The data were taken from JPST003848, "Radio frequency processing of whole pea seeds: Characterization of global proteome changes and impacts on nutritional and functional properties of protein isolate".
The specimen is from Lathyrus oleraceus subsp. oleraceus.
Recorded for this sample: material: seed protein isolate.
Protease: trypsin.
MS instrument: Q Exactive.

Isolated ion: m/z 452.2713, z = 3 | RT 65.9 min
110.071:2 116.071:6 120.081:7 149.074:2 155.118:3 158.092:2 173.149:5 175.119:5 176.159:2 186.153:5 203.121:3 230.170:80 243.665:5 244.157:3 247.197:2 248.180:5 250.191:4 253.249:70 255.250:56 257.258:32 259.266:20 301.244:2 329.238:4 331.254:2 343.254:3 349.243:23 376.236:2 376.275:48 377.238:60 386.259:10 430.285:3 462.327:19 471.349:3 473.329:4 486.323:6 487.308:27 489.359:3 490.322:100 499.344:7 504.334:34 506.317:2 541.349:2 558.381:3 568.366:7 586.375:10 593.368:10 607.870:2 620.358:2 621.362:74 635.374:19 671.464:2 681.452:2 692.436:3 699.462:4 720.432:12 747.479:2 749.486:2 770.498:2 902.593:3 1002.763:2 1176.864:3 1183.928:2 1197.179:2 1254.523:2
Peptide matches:
- (tmt)-FLMVMQK(tmt)	98%
PTMs: a TMT 6/10/11-plex tag on the N-terminus and a TMT 6/10/11-plex tag on K7
Theoretical neutral mass: 1353.7918 Da
Precursor error: +0.2 ppm
Protein: 40S ribosomal protein S15a-1 (KIW84_065681, A0A9D4WHI9)
Species: Pisum sativum
Stretches of unproven order: none
Peaks accounted for:
y1: 376.275
y2: 504.334
y3: 635.374
b1: 377.238
b2: 490.322
b3: 621.362
b4: 720.432
y2-H2O: 486.323
y2-NH3: 487.308
y2-NH3 2+: 244.157
a1: 349.243
a2: 462.327
a3: 593.368
a4: 692.436
immonium F: 120.081
intact tag: 230.170